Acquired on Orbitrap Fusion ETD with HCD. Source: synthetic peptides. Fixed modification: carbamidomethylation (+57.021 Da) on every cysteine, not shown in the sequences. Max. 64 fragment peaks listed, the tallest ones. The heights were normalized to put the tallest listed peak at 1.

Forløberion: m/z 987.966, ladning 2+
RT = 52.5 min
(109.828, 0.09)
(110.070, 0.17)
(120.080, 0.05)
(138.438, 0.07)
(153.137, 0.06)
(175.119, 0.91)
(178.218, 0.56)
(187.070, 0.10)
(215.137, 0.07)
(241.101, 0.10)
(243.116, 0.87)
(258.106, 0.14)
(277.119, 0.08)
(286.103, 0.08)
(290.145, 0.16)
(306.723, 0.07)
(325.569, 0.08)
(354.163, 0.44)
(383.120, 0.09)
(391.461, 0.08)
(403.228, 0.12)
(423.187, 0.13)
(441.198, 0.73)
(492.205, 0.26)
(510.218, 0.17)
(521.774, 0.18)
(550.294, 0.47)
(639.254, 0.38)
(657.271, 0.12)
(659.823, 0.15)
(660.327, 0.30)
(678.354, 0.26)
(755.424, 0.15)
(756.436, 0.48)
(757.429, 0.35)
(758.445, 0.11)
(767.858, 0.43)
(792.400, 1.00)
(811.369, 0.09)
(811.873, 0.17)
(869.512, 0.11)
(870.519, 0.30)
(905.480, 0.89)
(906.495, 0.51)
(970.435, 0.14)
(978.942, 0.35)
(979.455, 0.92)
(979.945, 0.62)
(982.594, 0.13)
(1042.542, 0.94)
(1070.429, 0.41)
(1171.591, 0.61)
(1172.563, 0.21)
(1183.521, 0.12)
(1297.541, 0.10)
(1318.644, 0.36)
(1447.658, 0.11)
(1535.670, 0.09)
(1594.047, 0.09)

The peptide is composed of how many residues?
Length: 16 residues.

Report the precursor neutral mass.
1973.917 Da, the result of (m/z minus 1.00728) times 2.

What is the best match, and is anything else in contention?
#1 (pyro)-QELSSEFEHLNQFLDR: secure

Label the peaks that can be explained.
{"imm H": 110.070, "imm F": 120.080, "y1": 175.119, "internal EF": 277.119, "y2": 290.145, "b3": 354.163, "y3": 403.228, "b4-H2O": 423.187, "b4": 441.198, "b5-H2O": 510.218, "y8(2+)": 521.774, "y4": 550.294, "b6-H2O": 639.254, "b6": 657.271, "y10(2+)": 659.823, "y5": 678.354, "y12(2+)": 767.858, "y6": 792.400, "y13(2+)": 811.369, "y13(2+)+i": 811.873, "y7": 905.480, "y7+i": 906.495, "precursor-H2O(2+)": 978.942, "precursor-NH3(2+)": 979.455, "precursor-NH3(2+)+i": 979.945, "y8": 1042.542, "b9": 1070.429, "y9": 1171.591, "b10": 1183.521, "b11": 1297.541, "y10": 1318.644}